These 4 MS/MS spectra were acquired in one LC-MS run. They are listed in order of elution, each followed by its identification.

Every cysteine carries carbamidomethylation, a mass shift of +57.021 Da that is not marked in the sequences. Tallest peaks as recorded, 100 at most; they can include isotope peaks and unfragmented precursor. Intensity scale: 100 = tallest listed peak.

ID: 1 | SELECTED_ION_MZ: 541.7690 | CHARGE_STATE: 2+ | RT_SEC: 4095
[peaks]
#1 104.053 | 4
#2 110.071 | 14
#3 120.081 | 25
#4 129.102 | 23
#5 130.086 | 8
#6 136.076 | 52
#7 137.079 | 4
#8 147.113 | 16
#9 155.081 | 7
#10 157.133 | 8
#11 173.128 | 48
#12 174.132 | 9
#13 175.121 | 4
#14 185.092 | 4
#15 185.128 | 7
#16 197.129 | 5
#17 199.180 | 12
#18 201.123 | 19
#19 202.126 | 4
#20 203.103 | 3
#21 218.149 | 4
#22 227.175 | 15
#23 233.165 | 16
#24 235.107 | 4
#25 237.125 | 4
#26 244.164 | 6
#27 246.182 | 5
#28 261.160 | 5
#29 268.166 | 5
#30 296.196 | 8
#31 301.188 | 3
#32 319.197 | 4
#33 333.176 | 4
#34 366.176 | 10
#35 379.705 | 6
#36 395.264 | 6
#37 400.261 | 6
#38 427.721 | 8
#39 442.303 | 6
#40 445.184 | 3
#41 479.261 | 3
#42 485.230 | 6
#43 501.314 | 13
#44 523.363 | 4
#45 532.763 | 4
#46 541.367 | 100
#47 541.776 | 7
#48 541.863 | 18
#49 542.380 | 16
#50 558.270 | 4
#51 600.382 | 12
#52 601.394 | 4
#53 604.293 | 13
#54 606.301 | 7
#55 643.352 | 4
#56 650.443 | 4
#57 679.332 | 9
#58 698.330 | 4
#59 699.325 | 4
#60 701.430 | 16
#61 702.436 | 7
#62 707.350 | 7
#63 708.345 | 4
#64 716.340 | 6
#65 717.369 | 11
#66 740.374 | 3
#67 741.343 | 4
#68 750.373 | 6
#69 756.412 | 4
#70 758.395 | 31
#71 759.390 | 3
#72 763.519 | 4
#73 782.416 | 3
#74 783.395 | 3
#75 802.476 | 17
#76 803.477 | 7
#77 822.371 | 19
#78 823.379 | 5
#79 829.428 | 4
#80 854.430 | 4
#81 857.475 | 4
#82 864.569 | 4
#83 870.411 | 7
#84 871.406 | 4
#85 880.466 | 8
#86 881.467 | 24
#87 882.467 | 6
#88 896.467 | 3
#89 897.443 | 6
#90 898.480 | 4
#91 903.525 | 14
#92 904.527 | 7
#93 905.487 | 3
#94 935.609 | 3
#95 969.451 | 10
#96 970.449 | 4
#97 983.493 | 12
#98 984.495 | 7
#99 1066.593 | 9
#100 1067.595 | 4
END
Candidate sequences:
- IFDTGGM(ox)LGR [90%]
Marked peaks: 104.053 immonium M; 120.081 immonium F; 175.121 y1; 233.165 a2; 261.160 b2; 485.230 y9^2; 532.763 p-H2O^2; 606.301 y6; 643.352 y7-CH4SO; 707.350 y7; 822.371 y8; 823.379 y8 isotope; 969.451 y9; 970.449 y9 isotope
Probably mixed in: LSYGHVTAPGIYTTTVTRPK [z=4] - 147.113 y1; 201.123 b2; 244.164 y2; 501.314 y4; 558.270 b5; 600.382 y5; 701.430 y6; 802.476 y7; 903.525 y8; 983.493 b10; 1066.593 y9

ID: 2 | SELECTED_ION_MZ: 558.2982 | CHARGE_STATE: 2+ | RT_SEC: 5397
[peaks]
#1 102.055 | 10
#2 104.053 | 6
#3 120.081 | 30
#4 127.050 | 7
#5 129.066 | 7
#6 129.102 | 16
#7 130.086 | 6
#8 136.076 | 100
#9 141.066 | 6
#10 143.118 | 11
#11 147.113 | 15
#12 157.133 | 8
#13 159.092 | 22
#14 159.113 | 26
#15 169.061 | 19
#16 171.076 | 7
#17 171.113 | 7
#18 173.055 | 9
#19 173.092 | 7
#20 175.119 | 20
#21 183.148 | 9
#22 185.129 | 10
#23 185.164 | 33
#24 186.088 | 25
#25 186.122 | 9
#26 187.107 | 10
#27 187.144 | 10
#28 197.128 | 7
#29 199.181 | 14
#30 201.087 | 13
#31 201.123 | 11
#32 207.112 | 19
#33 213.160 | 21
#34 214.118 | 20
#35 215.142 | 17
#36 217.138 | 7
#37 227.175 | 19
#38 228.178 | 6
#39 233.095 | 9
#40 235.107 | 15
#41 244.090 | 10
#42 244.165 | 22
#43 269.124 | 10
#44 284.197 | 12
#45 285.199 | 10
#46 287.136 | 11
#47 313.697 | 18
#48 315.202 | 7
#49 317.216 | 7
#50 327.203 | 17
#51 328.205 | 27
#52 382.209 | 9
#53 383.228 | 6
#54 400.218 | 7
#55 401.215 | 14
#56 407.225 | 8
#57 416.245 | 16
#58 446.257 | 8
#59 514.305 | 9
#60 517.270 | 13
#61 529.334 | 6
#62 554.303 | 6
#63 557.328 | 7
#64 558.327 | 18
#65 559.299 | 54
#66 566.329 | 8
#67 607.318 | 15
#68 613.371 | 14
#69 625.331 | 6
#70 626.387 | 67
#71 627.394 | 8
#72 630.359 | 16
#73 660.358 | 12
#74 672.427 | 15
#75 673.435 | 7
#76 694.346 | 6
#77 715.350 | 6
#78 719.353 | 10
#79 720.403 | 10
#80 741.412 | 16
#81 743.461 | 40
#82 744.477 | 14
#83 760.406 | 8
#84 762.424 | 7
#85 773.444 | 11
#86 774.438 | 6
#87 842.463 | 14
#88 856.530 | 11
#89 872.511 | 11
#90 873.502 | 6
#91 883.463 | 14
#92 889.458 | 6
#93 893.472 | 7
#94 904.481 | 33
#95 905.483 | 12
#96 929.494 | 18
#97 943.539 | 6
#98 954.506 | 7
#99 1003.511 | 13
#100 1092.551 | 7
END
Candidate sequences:
- GDAEAILEGLK [90%]
Marked peaks: 102.055 immonium E; 129.102 y1-H2O; 130.086 y1-NH3; 147.113 y1; 173.055 b2; 244.090 b3; 317.216 y3; 328.205 y6-NH3^2; 446.257 y4; 672.427 y6; 673.435 y6 isotope; 743.461 y7; 872.511 y8; 943.539 y9
Probably mixed in: YAYLGEVFR [z=2] - 175.119 y1; 235.107 b2; 607.318 y5; 720.403 y6; 883.463 y7; 954.506 y8

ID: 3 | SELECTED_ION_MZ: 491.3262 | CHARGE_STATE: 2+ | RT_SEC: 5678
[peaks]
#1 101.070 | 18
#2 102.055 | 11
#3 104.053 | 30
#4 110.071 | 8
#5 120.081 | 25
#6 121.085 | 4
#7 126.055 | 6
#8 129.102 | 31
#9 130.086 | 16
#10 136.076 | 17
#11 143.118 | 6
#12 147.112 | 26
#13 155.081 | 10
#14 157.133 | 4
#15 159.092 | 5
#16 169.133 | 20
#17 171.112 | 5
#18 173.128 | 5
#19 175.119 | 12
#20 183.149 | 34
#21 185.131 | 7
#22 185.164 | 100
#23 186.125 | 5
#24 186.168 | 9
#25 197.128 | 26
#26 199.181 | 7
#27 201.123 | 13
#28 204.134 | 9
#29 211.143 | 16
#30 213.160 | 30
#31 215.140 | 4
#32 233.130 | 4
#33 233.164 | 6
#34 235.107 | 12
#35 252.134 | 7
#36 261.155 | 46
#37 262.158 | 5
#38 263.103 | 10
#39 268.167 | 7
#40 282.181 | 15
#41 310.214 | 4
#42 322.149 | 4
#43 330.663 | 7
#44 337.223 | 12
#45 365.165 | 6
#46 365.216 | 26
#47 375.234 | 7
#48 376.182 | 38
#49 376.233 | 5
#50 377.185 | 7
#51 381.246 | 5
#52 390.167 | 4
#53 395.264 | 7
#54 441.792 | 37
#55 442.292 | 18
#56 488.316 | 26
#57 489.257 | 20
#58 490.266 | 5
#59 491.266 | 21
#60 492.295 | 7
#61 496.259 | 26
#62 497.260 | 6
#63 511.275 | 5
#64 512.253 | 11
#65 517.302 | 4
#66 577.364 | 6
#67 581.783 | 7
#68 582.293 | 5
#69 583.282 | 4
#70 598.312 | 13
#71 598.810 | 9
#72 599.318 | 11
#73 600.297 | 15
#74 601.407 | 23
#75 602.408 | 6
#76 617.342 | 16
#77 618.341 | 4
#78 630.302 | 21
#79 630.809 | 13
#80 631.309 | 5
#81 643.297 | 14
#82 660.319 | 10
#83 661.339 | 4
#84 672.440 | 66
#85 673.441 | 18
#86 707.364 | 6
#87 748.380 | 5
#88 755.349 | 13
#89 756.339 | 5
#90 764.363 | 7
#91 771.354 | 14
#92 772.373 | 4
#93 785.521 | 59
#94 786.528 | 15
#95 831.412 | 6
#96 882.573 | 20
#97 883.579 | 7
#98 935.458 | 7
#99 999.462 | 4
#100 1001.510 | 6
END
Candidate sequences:
- VPLALLVTR [99%]
Marked peaks: 169.133 a2; 175.119 y1; 197.128 b2; 282.181 int PLA; 310.214 b3; 375.234 y3; 381.246 b4; 395.264 int PLAL; 441.792 y8^2; 442.292 y8^2 isotope; 488.316 y4; 601.407 y5; 602.408 y5 isotope; 672.440 y6; 673.441 y6 isotope; 785.521 y7; 786.528 y7 isotope; 882.573 y8; 883.579 y8 isotope

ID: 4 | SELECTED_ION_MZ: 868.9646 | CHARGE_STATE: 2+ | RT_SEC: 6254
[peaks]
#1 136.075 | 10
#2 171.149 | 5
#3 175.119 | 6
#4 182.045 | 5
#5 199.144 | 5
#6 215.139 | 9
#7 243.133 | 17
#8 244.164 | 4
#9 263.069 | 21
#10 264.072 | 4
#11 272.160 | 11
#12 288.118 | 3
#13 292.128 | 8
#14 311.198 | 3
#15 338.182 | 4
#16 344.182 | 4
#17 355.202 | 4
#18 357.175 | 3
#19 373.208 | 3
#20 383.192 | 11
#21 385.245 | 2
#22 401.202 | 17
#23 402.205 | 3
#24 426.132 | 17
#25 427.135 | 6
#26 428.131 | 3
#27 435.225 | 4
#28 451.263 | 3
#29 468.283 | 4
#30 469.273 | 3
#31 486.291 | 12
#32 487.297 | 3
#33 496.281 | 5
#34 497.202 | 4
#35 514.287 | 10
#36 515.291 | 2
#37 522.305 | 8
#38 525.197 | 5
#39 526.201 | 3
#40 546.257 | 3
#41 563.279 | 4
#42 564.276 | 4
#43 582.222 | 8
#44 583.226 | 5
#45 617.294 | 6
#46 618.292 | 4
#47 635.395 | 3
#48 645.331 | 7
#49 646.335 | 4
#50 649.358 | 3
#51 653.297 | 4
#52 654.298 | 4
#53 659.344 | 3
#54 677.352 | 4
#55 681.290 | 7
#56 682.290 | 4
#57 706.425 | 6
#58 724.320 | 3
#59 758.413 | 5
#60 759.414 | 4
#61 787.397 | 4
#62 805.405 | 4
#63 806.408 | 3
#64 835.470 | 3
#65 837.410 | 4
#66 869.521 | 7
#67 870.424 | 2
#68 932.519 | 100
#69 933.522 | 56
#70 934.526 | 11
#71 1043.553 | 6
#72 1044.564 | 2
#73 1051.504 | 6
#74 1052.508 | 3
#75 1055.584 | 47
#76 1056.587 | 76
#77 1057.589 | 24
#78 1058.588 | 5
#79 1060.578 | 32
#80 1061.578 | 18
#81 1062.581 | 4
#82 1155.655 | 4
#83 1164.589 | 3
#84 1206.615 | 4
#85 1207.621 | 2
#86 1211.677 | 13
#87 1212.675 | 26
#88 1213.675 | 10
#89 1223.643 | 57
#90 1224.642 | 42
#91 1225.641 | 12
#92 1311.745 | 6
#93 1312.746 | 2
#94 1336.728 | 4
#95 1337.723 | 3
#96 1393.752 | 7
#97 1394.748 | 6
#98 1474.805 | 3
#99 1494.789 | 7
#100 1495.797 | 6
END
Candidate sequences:
- LETGIYQPEAIALYR [99%]
Marked peaks: 136.075 immonium Y; 175.119 y1; 215.139 a2; 243.133 b2; 272.160 int TGI; 288.118 int ETG; 292.128 int YQ; 338.182 y2; 344.182 b3; 373.208 a4; 383.192 b4-H2O; 401.202 b4; 402.205 b4 isotope; 435.225 int TGIY; 451.263 y3; 486.291 a5; 487.297 a5 isotope; 496.281 b5-H2O; 514.287 b5; 515.291 b5 isotope; 522.305 y4; 635.395 y5; 649.358 a6; 659.344 b6-H2O; 677.352 b6; 706.425 y6; 787.397 b7-H2O; 805.405 b7; 806.408 b7 isotope; 835.470 y7; 932.519 y8; 933.522 y8 isotope; 934.526 y8 2nd isotope; 1043.553 y9-NH3; 1044.564 y9-NH3 isotope; 1060.578 y9; 1061.578 y9 isotope; 1062.581 y9 2nd isotope; 1206.615 y10-NH3; 1207.621 y10-NH3 isotope; 1223.643 y10; 1224.642 y10 isotope; 1225.641 y10 2nd isotope; 1336.728 y11; 1337.723 y11 isotope; 1393.752 y12; 1394.748 y12 isotope; 1494.789 y13; 1495.797 y13 isotope
Probably mixed in: DM(ox)YVGVPTVIGAGGVER [z=2] - 263.069 b2; 426.132 b3; 582.222 b5; 645.331 y7; 681.290 b6; 758.413 y8; 1055.584 y11; 1211.677 y13

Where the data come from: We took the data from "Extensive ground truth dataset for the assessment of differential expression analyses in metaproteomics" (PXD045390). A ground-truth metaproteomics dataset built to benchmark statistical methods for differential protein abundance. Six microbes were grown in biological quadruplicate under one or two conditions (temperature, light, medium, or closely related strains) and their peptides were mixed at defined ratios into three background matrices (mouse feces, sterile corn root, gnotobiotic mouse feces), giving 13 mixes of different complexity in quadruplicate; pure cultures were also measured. enzyme=trypsin. Measured on Orbitrap Exploris 480 (HCD).